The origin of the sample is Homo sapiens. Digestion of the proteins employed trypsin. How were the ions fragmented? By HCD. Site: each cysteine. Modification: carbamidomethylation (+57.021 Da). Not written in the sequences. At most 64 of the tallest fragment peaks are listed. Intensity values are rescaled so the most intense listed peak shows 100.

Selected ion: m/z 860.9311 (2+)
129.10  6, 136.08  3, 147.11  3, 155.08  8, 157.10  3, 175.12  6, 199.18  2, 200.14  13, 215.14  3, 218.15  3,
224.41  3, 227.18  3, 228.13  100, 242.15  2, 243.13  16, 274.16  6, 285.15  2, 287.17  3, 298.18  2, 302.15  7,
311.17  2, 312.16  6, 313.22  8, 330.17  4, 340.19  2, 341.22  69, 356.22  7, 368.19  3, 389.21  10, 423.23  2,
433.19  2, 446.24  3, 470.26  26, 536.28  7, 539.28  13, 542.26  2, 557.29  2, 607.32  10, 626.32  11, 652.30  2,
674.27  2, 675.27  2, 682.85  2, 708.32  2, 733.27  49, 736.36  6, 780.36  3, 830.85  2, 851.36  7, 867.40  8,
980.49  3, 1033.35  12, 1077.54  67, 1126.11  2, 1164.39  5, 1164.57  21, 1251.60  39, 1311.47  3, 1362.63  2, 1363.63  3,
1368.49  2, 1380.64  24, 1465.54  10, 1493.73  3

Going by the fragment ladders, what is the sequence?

Precursor at m/z 860.9311 and 2+, hence neutral mass 1719.848 Da.

y ions: C-terminus first, starting mass water plus a proton (19.018):
y1 147.11: +128.09 = K
y2 218.15: +71.04 = A
y4 389.21: +171.06 = a mass that would fit G + N
y5 536.28: +147.07 = F
y6 607.32: +71.04 = A
y7 736.36: +129.04 = E
y8 867.40: +131.04 = M
y9 980.49: +113.09 = L/I
y10 1077.54: +97.05 = P
y11 1164.57: +87.03 = S
y12 1251.60: +87.03 = S
y13 1380.64: +129.04 = E
y14 1493.73: +113.09 = L/I
The last y ion falls 227.12 short of MH+, which corresponds to a mass that would fit A + R, or L/I + N, or Q + V

Take a proton (1.007) as the start and read the b series from the N-terminus:
b2 228.13: +227.12 = a mass that would fit A + R, or L/I + N, or Q + V
b3 341.22: +113.09 = L/I
b4 470.26: +129.04 = E
b5 557.29: +87.03 = S

So far the sequence reads [227.12]LESSPLMEAF[171.06]AK, with masses in place of the unread parts. Any L could be I.

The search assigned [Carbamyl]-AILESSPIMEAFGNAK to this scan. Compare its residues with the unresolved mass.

The gap of 227.12 is [Carbamyl]-AI, calculated 227.127.
The gap of 171.06 is GN, calculated 171.064.
The whole peptide comes to 1719.850 Da, against 1719.848 measured.

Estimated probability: 0.99
Explained peaks:
  129.10 y1-H2O
  147.11 y1
  199.18 internal IL-CO
  200.14 a2
  215.14 internal LE-CO
  218.15 y2
  227.18 internal IL
  228.13 b2
  243.13 internal LE
  298.18 internal SPI
  312.16 internal LES-H2O
  313.22 a3
  330.17 internal LES
  341.22 b3
  356.22 internal ILE
  389.21 y4
  470.26 b4
  536.28 y5
  539.28 y10 2+
  542.26 internal PIMEA
  557.29 b5
  607.32 y6
  736.36 y7
  867.40 y8
  980.49 y9
  1077.54 y10
  1164.57 y11
  1251.60 y12
  1362.63 y13-H2O
  1363.63 y13-H2O 13C
  1380.64 y13
  1493.73 y14